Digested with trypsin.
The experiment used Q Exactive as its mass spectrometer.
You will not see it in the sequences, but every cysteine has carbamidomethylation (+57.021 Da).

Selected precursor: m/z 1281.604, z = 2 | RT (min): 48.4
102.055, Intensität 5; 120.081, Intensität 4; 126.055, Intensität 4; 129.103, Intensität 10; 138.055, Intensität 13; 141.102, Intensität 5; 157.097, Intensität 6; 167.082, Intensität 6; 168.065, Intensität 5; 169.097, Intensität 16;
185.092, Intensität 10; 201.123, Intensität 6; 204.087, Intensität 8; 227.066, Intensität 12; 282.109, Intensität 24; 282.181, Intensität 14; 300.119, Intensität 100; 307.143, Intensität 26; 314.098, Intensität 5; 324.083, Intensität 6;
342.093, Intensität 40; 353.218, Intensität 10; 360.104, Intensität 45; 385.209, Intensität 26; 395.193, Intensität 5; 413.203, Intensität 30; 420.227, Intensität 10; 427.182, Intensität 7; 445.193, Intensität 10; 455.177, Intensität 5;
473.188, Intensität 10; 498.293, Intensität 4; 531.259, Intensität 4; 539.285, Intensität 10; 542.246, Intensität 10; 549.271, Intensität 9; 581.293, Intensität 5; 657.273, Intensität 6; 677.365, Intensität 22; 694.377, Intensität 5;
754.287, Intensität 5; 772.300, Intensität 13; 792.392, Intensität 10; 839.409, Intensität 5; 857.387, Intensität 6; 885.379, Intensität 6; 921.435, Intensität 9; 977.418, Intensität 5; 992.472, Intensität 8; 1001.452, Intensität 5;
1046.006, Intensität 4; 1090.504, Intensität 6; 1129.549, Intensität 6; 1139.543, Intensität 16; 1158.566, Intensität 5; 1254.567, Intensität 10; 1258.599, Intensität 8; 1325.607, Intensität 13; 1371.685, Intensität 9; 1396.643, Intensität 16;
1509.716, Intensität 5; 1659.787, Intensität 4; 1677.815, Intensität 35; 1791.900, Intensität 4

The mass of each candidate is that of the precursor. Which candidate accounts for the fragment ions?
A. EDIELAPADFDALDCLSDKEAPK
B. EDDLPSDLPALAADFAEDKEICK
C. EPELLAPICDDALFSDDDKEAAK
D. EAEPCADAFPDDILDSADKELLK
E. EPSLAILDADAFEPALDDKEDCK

B

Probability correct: 0.99
Fragment annotation: a1 at 102.055, immonium F at 120.081, y1-H2O at 129.103, internal PA-CO at 141.102, internal PS-CO at 157.097, internal PS-H2O at 167.082, internal PA at 169.097, internal PS at 185.092, b2-H2O at 227.066, internal PSD-H2O at 282.109, internal LPA at 282.181, internal PSD at 300.119, y2 at 307.143, b3-H2O at 342.093, internal PALA at 353.218, b3 at 360.104, internal DLPS at 413.203, y3 at 420.227, a4 at 445.193, b4-H2O at 455.177, b4 at 473.188, y4-H2O at 531.259, internal PALAAD at 539.285, y4 at 549.271, internal PSDLPA at 581.293, b6 at 657.273, y5 at 677.365, b7-H2O at 754.287, b7 at 772.300, y6 at 792.392, y15++ at 839.409, a8 at 857.387, b8 at 885.379, y7 at 921.435, y8 at 992.472, y9 at 1139.543, y10 at 1254.567, y11 at 1325.607, y12 at 1396.643, y13 at 1509.716, y15 at 1677.815